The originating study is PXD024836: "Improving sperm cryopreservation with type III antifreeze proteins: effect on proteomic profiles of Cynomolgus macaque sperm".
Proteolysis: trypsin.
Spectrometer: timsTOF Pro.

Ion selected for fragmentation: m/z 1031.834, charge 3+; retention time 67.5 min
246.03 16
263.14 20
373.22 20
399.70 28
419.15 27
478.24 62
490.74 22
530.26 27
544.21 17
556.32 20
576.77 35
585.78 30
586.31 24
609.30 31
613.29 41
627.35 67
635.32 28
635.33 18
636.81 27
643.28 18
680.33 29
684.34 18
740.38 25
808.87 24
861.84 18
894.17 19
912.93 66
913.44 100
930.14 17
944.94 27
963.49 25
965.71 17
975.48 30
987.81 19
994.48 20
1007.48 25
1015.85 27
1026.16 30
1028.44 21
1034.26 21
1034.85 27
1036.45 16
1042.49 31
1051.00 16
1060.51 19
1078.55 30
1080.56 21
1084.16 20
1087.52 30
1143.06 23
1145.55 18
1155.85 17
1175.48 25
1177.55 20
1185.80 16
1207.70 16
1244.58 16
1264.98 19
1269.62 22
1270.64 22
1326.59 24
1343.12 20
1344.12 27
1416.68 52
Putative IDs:
1. RGQLTAPAC(+57.02)SQVPLQDYQSALEASMKPF (90%)
Modifications: carbamidomethylation on C9
Formula: C134H213N37O43S2
Monoisotopic mass: 3092.5059 Da
Backbone bonds with an ion: 12 of 27
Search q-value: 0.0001
Precursor neutral mass: 3092.480 Da
Fragment ions:
  263.14 y2
  373.22 y3-18
  419.15 int. EASM
  478.24 b9^2+
  544.21 int. PAC(+57.02)SQ
  556.32 b5
  576.77 b11-18^2+
  585.78 b11^2+
  609.30 y5
  627.35 b6
  635.32 b12^2+
  643.28 int. PAC(+57.02)SQV
  680.33 y6
  740.38 b14^2+
  912.93 y16^2+
  913.44 y16^2+ M+1
  975.48 y9-18
  1007.48 b18^2+
  1026.16 prec-17^3+
  1042.49 b19-17^2+
  1051.00 b19^2+
  1143.06 b21^2+
  1269.62 b12
  1343.12 b25-18^2+